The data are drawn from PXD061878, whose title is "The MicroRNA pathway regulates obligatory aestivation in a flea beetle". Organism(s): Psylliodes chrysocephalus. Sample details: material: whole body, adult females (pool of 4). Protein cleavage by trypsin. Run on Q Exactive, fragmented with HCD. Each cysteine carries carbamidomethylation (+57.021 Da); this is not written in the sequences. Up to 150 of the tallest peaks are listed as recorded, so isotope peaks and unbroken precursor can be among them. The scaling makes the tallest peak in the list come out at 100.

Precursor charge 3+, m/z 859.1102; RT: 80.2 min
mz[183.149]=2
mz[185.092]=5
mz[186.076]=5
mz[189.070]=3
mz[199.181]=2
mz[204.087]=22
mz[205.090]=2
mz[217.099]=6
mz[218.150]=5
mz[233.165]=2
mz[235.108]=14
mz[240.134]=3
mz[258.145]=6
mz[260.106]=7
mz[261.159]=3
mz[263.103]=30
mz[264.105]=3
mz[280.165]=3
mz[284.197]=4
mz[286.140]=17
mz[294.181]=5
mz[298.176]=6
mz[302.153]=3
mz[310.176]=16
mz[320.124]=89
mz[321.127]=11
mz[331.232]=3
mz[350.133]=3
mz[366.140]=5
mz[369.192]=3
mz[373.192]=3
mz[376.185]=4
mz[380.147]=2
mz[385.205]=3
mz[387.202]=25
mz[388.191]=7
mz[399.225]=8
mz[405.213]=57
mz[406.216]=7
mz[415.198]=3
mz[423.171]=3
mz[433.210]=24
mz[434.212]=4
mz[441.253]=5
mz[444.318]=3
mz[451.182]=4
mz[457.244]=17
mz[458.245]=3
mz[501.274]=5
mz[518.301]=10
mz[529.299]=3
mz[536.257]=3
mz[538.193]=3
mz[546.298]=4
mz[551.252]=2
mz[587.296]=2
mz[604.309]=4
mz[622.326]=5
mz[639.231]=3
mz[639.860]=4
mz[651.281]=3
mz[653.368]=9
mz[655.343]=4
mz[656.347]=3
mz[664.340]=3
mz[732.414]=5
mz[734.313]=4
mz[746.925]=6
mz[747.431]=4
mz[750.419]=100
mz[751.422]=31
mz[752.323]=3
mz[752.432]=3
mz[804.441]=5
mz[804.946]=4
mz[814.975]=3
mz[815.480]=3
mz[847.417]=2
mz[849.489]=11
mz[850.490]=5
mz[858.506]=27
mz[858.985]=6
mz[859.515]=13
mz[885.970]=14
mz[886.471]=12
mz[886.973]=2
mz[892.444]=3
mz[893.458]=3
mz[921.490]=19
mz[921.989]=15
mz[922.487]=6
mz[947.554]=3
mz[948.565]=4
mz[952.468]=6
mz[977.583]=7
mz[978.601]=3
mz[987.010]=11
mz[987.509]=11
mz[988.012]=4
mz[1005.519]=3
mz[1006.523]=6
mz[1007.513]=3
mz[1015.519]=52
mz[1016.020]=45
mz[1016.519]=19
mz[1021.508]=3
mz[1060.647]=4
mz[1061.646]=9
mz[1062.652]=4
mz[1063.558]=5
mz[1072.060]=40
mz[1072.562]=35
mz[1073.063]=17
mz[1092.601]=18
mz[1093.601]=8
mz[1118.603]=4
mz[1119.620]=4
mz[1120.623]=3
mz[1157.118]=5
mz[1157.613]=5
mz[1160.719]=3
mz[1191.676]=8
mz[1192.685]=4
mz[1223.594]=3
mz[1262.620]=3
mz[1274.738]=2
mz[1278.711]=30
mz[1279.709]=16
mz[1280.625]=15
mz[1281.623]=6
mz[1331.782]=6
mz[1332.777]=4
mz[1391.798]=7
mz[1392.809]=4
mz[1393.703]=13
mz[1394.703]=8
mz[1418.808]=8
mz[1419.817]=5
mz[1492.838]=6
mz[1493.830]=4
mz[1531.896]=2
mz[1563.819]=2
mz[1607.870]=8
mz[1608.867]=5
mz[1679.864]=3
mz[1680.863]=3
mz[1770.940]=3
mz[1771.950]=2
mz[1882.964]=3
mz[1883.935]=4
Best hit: FDGILGMAYDTISVDKVPPVFYK (prob. 99%)
Molecular formula: C122H183N25O34S
Calculated mass: 2574.3080 Da
Error: +0.3 ppm
Explained intensity: 72%
Bond coverage: 19 of 22
Protein: Peptidase A1 domain-containing protein (PSYICH_LOCUS2317, A0A9P0CCU8)
Position in protein: 171-193
Organism: Psylliodes chrysocephalus
Order not shown by the fragments: F1-D2, P19-V20, Y22-K23
Annotated peaks: 310.176 (y2); 457.244 (y3); 653.368 (y5); 750.419 (y6); 849.489 (y7); 977.583 (y8); 1092.601 (y9); 1191.676 (y10); 1278.711 (y11); 639.860 (y11++); 1391.798 (y12); 1492.838 (y13); 746.925 (y13++); 1607.870 (y14); 804.441 (y14++); 1770.940 (y15); 885.970 (y15++); 921.490 (y16++); 987.010 (y17++); 1015.519 (y18++); 1072.060 (y19++); 1157.118 (y21++); 263.103 (b2); 320.124 (b3); 433.210 (b4); 546.298 (b5); 1006.523 (y18-H2O++); 1063.558 (y19-NH3++); 415.198 (b4-H2O); 235.108 (a2); 405.213 (a4); 518.301 (a5); 189.070 (int(GM)); 260.106 (int(GMA)); 284.197 (int(GIL)); 286.140 (int(DGI)); 294.181 (int(VPP)); 302.153 (int(LGM)); 350.133 (int(AYD)); 373.192 (int(LGMA)); 380.147 (int(YDT)); 399.225 (int(DGIL)); 423.171 (int(GMAY)); 441.253 (int(PPVF)); 451.182 (int(AYDT)); 604.309 (int(PPVFY)); 264.105 (b2 isotope); 321.127 (b3 isotope); 406.216 (a4 isotope); 434.212 (b4 isotope); 458.245 (y3 isotope); 747.431 (y13++ isotope); 751.422 (y6 isotope); 752.432 (y6 2nd isotope); 804.946 (y14++ isotope); 850.490 (y7 isotope); 886.471 (y15++ isotope); 886.973 (y15++ 2nd isotope); 921.989 (y16++ isotope); 922.487 (y16++ 2nd isotope); 987.509 (y17++ isotope); 988.012 (y17++ 2nd isotope); 1016.020 (y18++ isotope); 1016.519 (y18++ 2nd isotope); 1072.562 (y19++ isotope); 1073.063 (y19++ 2nd isotope); 1093.601 (y9 isotope); 1157.613 (y21++ isotope); 1192.685 (y10 isotope); 1279.709 (y11 isotope); 1392.809 (y12 isotope); 1493.830 (y13 isotope); 1608.867 (y14 isotope); 1771.950 (y15 isotope)